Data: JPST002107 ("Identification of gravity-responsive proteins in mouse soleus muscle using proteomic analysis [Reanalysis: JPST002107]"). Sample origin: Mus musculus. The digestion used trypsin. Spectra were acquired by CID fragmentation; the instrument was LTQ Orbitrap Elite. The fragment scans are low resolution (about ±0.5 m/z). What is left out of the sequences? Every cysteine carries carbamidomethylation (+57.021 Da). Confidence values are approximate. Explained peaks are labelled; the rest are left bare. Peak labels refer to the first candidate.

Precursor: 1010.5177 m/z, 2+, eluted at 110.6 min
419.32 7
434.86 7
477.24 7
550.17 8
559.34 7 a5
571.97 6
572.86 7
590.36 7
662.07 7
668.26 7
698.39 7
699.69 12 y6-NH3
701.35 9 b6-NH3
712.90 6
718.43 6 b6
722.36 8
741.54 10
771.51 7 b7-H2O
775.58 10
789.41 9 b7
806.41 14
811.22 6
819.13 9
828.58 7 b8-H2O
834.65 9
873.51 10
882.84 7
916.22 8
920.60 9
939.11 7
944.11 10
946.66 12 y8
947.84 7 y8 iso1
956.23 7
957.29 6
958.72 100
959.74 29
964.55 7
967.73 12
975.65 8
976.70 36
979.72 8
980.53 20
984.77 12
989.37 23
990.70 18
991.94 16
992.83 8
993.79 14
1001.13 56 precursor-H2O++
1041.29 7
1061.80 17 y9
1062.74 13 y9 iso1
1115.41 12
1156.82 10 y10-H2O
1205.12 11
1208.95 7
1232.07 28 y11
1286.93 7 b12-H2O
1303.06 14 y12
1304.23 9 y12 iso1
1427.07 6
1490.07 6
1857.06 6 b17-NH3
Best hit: NLTEEMAGLDETIAK[Carbamyl]LTK 20% / NLTEEMAGLDETIAKLTK[Carbamyl] 15%
Too few site-determining ions to place the modification firmly.